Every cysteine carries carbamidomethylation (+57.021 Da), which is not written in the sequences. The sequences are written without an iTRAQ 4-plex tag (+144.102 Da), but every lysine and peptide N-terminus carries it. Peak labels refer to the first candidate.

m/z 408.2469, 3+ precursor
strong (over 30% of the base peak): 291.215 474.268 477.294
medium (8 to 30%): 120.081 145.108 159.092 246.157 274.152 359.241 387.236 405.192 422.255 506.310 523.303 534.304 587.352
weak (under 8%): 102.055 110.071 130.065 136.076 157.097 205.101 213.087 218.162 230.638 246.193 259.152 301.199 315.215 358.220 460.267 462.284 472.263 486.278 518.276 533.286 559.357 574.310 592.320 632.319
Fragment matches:
145.108: cleaved tag
218.162: a1
246.157: b1
291.215: y1
359.241: b2
422.255: y2
474.268: b3
523.303: y3
559.357: a4
587.352: b4
Ranked matches:
  TLDLLTMK [0.99]
Modified residues: only the fixed ones | Elemental formula: C49[13C]6H99N11[15N]2O15S | Calculated mass: 1221.7246 Da | Error: -4.7 ppm | Matched intensity: 53% | Backbone bonds with an ion: 7 of 7 | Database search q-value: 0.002 | Taxon: Mus musculus | Order taken from the database: none

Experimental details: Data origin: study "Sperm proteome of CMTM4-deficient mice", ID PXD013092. Organism of origin: Mus musculus. Sample details: material: sperm; itraq mix: Cmtm4 knockout and wild type. Enzyme used for proteolysis: trypsin. The instrument was Q Exactive.